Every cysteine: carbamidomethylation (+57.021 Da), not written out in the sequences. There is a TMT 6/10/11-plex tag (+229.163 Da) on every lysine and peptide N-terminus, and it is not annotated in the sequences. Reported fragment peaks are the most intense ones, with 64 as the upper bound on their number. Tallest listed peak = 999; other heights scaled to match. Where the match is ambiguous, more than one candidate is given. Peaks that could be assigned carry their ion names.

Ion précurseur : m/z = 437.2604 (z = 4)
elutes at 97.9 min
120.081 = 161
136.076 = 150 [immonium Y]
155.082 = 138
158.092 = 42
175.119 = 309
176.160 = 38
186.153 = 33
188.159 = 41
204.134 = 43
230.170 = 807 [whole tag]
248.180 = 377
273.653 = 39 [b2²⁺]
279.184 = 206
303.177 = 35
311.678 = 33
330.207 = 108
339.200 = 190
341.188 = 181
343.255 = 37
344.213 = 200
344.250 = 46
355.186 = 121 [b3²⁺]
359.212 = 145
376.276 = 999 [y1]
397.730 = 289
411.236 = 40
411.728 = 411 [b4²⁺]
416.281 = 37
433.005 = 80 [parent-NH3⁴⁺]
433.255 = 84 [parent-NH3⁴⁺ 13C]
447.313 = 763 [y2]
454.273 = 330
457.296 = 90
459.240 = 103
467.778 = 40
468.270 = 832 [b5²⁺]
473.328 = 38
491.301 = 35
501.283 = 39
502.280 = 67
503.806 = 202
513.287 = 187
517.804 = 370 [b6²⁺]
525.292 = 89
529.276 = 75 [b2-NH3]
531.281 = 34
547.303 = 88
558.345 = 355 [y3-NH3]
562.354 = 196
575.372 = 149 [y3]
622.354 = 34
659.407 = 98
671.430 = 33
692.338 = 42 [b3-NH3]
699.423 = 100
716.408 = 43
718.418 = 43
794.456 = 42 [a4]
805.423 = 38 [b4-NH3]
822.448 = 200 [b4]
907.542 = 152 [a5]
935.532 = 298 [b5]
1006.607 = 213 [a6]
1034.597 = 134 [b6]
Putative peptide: RCYLLVHQAK - 0.99
Modified residues: only the fixed ones | Formula: C73[13C]8H134N20[15N]2O18S | Theoretical neutral mass: 1745.0176 Da | Precursor error: -2.9 ppm | Matched intensity: 58% | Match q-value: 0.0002 | Protein's organism: Homo sapiens | Measured neutral mass: 1745.012 Da | Stretches of unproven order: R1-C2

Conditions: The sample is from Homo sapiens. Sample details: material: lung tissue; clinical group: never-smoker lung adenocarcinoma without EGFR or ALK alteration; extract: tryptic peptides, high-pH reversed-phase fraction, global proteome; fraction: 19. The proteins underwent trypsin digestion. Instrument and fragmentation method: Q Exactive, HCD.